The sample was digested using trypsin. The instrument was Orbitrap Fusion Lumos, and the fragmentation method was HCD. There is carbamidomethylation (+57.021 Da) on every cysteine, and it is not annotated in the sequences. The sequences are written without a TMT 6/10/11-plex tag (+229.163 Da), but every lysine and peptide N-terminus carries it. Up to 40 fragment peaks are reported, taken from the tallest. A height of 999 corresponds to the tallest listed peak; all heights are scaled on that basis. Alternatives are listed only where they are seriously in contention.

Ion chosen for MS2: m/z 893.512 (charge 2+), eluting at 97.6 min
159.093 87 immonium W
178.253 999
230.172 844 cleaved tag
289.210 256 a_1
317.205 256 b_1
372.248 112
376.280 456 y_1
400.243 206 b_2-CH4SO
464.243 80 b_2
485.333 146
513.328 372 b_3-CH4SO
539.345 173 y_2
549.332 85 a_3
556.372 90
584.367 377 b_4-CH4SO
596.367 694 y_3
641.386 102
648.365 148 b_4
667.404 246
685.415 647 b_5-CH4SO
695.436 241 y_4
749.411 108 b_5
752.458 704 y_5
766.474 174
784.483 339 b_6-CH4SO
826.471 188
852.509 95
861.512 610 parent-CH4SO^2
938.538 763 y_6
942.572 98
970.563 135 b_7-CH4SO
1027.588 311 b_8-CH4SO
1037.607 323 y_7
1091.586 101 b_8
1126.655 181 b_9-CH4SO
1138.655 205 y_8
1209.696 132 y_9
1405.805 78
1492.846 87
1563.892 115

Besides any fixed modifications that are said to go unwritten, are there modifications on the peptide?
Yes. Mods: oxidation on M2.

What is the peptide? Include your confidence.
SM[+15.9949]LATVWGVGYK, 99%

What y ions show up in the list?
y1, y2, y3, y4, y5, y6, y7, y8 and y9.

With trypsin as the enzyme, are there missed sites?
Zero missed sites.

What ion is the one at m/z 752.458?
That's y_5 at m/z 752.458, in other words the last 5 residues (GVGYK), charge 1+.

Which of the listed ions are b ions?
b1, b2, b4, b5 and b8.